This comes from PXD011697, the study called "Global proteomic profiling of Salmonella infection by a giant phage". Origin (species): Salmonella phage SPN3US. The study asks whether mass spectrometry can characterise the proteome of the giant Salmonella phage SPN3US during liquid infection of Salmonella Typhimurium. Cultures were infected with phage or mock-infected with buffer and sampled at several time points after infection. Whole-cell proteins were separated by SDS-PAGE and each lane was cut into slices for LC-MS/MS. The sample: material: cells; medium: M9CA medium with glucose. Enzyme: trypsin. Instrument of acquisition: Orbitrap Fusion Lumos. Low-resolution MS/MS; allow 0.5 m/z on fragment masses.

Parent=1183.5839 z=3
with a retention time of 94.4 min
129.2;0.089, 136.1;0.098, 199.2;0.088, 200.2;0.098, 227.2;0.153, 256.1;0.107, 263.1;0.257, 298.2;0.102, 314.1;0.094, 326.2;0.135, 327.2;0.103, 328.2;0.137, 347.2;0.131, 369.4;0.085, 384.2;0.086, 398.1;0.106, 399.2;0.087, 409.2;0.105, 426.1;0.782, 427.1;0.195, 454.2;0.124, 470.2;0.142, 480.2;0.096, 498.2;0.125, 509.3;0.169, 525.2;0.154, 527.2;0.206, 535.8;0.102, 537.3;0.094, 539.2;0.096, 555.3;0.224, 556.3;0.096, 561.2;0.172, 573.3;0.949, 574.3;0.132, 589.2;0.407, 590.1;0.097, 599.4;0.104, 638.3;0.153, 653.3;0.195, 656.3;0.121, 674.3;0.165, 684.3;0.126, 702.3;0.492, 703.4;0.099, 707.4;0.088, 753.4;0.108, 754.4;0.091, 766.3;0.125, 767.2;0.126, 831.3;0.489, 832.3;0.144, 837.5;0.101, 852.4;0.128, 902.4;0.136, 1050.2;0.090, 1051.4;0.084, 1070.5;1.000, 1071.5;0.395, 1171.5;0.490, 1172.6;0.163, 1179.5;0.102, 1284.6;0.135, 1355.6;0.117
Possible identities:
#1 M(ox)DYYIEPAEQTPEVQAQLAAITPASIEPESIK [0.90]
PTMs: oxidation on M1; Molecular formula: C157H246N36O55S; Cleavages seen: 11 of 31; Measured neutral mass: 3547.730 Da; Stretches of unproven order: M1-D2, I5-E6, P7-A19, P23-A24, S25-E27, P28-E29, S30-K32
Explained peaks:
| m/z | ion |
|---|---|
| 1070.5 | y10 |
| 573.3 | y5 |
| 426.1 | b3 |
| 702.3 | y6 or b5 |
| 1171.5 | y11 |
| 831.3 | b6 |
| 589.2 | b4 |
| 1071.5 | y10 isotope |
| 263.1 | b2 |
| 555.3 | y5-H2O |
| 427.1 | b3 isotope |
| 674.3 | a5 |
| 1172.6 | y11 isotope |
| 832.3 | b6 isotope |
| 902.4 | y8 |
| 1284.6 | y12 |
| 574.3 | y5 isotope |
| 347.2 | y3 |
| 684.3 | b5-H2O or y6-H2O |
| 1355.6 | y13 |
| 398.1 | a3 |
| 535.8 | y10++ |
| 136.1 | imm Y |
| 590.1 | b4 isotope |